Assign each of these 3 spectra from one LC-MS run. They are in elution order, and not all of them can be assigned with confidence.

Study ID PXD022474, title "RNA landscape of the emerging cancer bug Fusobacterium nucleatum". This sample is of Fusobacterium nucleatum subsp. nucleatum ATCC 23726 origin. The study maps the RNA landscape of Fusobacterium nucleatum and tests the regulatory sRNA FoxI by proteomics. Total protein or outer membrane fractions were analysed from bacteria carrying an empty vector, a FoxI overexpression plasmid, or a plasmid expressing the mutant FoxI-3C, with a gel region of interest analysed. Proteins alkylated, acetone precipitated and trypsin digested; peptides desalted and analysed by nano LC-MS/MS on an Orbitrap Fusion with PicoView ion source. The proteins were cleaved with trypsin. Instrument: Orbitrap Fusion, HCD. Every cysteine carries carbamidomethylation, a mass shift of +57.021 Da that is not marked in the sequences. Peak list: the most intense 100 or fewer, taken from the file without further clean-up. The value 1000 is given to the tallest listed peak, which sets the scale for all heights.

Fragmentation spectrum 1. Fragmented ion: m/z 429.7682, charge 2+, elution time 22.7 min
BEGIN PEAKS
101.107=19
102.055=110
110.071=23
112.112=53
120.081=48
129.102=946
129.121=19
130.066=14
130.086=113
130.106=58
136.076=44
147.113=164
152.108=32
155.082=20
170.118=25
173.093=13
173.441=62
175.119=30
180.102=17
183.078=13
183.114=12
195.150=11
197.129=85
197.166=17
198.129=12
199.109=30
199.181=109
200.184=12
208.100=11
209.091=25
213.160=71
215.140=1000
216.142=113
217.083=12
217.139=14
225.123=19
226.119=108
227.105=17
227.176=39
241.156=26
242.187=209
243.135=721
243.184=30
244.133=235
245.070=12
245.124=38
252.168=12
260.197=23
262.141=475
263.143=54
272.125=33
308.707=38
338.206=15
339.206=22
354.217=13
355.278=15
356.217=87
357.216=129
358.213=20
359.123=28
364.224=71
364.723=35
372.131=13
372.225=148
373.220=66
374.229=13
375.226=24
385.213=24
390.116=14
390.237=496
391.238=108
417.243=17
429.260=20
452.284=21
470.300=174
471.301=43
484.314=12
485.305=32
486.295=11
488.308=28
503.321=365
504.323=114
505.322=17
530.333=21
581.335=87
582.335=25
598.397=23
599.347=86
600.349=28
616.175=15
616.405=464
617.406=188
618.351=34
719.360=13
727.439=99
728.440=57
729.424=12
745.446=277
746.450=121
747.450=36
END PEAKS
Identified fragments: 215.140 = a2 | 129.102 = y1-H2O | 243.135 = b2 | 390.237 = y3 | 262.141 = y2 | 616.405 = y5 | 503.321 = y4 | 745.446 = y6 | 244.133 = y2-H2O | 242.187 = int LK | 617.406 = y5 isotope | 470.300 = int LLKD | 147.113 = y1 | 372.225 = y3-H2O | 357.216 = int LKD | 746.450 = y6 isotope | 504.323 = y4 isotope | 216.142 = a2 isotope | 130.086 = y1-NH3 | 102.055 = immonium E | 199.181 = int LL-CO | 391.238 = y3 isotope | 727.439 = y6-H2O | 356.217 = b3 | 364.224 = y6-H2O²⁺ | 728.440 = y6-H2O isotope | 263.143 = y2 isotope | 471.301 = int LLKD isotope | 227.176 = int LL | 308.707 = y5²⁺ | 747.450 = y6 2nd isotope | 364.723 = y6-H2O²⁺ isotope | 485.305 = y4-H2O | 598.397 = y5-H2O | 101.107 = immonium K | 225.123 = b2-H2O | 505.322 = y4 2nd isotope | 338.206 = b3-H2O | 252.168 = y4²⁺ | 484.314 = int ELLK | 200.184 = int LL-CO isotope | 486.295 = y4-NH3
Top candidate: LELLKDK [90%]
Calculated mass: 857.5222 Da

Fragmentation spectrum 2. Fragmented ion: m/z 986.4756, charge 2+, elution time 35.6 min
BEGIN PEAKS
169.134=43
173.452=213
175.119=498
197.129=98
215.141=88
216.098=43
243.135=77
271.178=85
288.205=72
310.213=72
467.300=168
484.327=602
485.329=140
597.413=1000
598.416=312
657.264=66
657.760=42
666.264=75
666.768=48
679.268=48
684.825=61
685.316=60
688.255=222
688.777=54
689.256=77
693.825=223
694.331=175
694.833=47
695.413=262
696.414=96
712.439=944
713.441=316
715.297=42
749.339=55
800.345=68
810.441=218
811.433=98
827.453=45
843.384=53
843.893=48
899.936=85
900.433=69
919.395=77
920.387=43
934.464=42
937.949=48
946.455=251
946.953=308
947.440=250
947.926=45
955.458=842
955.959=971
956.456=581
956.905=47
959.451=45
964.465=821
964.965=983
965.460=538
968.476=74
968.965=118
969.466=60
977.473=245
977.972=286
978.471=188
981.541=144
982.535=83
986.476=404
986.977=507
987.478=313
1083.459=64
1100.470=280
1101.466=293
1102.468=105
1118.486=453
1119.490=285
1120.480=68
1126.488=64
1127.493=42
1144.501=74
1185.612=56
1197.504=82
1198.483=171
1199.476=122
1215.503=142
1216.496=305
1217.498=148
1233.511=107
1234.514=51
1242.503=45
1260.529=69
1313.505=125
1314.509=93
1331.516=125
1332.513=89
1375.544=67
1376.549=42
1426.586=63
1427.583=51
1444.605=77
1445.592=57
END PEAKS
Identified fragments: none
Top candidate: no confident match

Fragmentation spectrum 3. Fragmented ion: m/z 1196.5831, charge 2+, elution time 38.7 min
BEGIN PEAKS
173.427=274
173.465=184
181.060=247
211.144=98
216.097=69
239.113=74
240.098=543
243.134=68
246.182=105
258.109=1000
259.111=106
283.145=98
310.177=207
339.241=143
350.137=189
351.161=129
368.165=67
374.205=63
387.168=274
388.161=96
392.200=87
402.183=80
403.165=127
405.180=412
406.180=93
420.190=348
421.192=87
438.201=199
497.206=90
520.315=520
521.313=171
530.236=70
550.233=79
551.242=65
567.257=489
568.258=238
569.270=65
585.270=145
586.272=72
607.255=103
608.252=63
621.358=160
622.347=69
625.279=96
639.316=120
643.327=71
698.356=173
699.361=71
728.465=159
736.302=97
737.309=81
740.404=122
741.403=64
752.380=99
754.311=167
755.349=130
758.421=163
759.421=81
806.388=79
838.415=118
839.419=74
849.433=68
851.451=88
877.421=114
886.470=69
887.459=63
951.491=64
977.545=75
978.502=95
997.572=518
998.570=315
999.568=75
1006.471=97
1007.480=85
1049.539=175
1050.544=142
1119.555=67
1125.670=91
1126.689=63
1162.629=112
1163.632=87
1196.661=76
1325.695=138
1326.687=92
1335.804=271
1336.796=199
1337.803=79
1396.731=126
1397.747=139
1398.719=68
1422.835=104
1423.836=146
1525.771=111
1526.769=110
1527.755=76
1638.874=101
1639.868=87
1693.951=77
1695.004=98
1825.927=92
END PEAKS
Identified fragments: 258.109 = b2 | 240.098 = b2-H2O | 520.315 = y4 | 405.180 = b3 | 387.168 = b3-H2O | 310.177 = y2 | 350.137 = int YGE | 1049.539 = y8 | 521.313 = y4 isotope | 754.311 = b6 | 758.421 = y6 | 621.358 = y5 | 1050.544 = y8 isotope | 1325.695 = y10 | 1396.731 = y11 | 740.404 = y6-H2O | 1162.629 = y9 | 1525.771 = y12 | 1526.769 = y12 isotope | 259.111 = b2 isotope | 607.255 = b5-H2O | 736.302 = b6-H2O | 406.180 = b3 isotope | 1326.687 = y10 isotope | 497.206 = int FYGE | 1163.632 = y9 isotope | 737.309 = b6-H2O isotope | 759.421 = y6 isotope | 550.233 = b4-H2O | 530.236 = int YQHT | 368.165 = int FYG | 741.403 = y6-H2O isotope
Top candidate: (ac)-SQFYGEIEAYLYQHTPLYK [90%]
Calculated mass: 2391.1423 Da | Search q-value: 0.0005 | Protein match: Major outer membrane protein (HMPREF0397_1003, D5RCR8)